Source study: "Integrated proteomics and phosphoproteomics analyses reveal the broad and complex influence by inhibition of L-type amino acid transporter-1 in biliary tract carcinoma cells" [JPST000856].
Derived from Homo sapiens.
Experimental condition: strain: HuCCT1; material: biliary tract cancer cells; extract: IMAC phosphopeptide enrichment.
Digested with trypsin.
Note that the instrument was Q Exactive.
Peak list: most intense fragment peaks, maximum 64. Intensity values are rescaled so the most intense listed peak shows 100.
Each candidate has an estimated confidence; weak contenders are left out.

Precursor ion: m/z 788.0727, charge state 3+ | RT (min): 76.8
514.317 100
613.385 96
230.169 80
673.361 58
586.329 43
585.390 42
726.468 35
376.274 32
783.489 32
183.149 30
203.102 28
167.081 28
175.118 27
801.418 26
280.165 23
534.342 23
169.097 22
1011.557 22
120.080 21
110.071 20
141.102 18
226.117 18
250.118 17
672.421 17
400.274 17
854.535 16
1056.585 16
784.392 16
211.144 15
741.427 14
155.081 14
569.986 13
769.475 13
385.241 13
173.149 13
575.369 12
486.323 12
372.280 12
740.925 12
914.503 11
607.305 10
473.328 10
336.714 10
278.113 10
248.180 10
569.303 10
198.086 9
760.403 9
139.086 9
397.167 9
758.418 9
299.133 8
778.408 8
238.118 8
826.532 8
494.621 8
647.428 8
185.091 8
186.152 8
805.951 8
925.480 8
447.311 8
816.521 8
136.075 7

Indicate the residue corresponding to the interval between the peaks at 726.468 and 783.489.
Here the gap is 57.021, a match for glycine (G) with its residue mass of 57.021.

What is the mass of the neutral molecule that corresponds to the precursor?
Using (m/z − 1.00728) × 3, the mass is 2361.196 Da.

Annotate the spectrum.
y1 (175.118) | y5 (586.329) | y6 (673.361) | y7 (801.418) | y8 (914.503) | y9 (1011.557) | b2 (400.274) | b3 (514.317) | b4 (613.385) | b5 (726.468) | b6 (783.489) | b7 (854.535) | b9 (1056.585) | y5-NH3 (569.303) | y7-NH3 (784.392) | a2 (372.280) | a3 (486.323) | a4 (585.390) | a7 (826.532) | int SP-H2O (167.081) | int PL-CO (183.149) | int SP (185.091) | int PL (211.144) | int PSN (299.133) | cleaved tag (230.169)

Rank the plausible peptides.
- [+229.1629]-GLNVIGASDQS[+79.9663]PLQSPSNLR | 0.98

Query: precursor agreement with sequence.
The expected m/z is 788.0704, making the error +3.0 ppm.